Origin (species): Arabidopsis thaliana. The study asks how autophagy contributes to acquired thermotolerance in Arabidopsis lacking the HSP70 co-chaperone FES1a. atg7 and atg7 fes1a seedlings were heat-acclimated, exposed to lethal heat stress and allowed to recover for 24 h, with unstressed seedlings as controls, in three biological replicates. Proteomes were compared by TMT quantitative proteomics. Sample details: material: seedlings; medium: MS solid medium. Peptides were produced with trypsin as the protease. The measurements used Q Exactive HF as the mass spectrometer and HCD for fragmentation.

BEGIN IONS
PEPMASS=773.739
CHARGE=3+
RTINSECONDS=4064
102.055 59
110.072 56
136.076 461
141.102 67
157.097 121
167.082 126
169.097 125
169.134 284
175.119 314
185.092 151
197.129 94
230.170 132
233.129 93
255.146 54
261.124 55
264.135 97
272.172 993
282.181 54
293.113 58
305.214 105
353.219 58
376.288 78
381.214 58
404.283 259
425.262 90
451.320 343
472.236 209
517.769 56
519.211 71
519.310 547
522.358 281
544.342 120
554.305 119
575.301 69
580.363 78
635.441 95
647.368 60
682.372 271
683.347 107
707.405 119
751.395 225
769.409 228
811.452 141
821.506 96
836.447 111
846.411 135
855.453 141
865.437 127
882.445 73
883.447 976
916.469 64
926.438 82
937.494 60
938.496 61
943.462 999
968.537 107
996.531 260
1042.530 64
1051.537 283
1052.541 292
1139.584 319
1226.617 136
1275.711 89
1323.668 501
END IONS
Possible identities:
#1 [TMTpro]-VDYSNLPSPVPYEELHR (99%)
Modified residues: a TMTpro tag on the N-terminus
Elemental formula: C99[13C]7H160N24[15N]2O32
Share of listed intensity explained: 67%
Measured neutral mass: 2318.195 Da
Residues whose order the peaks leave open: L15-H16
Explained peaks: 175.119 y1, 425.262 y3, 554.305 y4, 683.347 y5, 846.411 y6, 943.462 y7, 472.236 y7^2, 1042.530 y8, 1139.584 y9, 1226.617 y10, 1323.668 y11, 404.283 b1, 519.310 b2, 682.372 b3, 769.409 b4, 883.447 b5, 996.531 b6, 926.438 y7-NH3, 751.395 b4-H2O, 865.437 b5-H2O, 376.288 a1, 855.453 a5, 968.537 a6, 157.097 int PS-CO, 167.082 int PS-H2O, 169.134 int PV-CO, 185.092 int PS, 197.129 int PV, 233.129 int PY-CO, 261.124 int PY, 293.113 int YE, 381.214 int PSPV, 519.211 int PYEE, 102.055 imm E, 110.072 imm H, 136.076 imm Y, 305.214 cleaved tag